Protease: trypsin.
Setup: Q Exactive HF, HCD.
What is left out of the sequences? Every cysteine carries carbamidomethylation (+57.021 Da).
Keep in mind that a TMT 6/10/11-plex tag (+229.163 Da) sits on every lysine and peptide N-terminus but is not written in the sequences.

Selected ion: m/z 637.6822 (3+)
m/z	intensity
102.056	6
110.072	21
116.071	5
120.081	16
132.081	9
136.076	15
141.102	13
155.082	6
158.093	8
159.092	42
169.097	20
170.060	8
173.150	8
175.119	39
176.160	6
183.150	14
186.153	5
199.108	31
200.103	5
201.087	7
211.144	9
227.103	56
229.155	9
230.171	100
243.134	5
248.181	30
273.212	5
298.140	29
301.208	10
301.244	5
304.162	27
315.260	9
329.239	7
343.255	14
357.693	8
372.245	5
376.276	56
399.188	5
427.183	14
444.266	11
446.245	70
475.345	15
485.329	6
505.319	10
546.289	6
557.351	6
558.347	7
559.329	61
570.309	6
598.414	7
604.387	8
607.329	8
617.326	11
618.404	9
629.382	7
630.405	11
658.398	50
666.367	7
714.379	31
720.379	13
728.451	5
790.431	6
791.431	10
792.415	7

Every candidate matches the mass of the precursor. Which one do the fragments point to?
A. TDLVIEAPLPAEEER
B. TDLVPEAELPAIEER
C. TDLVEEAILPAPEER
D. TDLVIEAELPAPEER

B (TDLVPEAELPAIEER). b and y ions matched: 5 for A, 9 for B, 5 for C and 5 for D.

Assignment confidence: almost certain, 99%
Fragment matches: 102.06 immonium E, 158.09 y1-NH3, 175.12 y1, 230.17 whole tag, 298.14 internal PEA, 304.16 y2, 357.69 y6++, 427.18 internal PEAE, 446.25 b2, 546.29 y4, 559.33 b3, 617.33 y5, 630.41 a4, 658.40 b4, 714.38 y6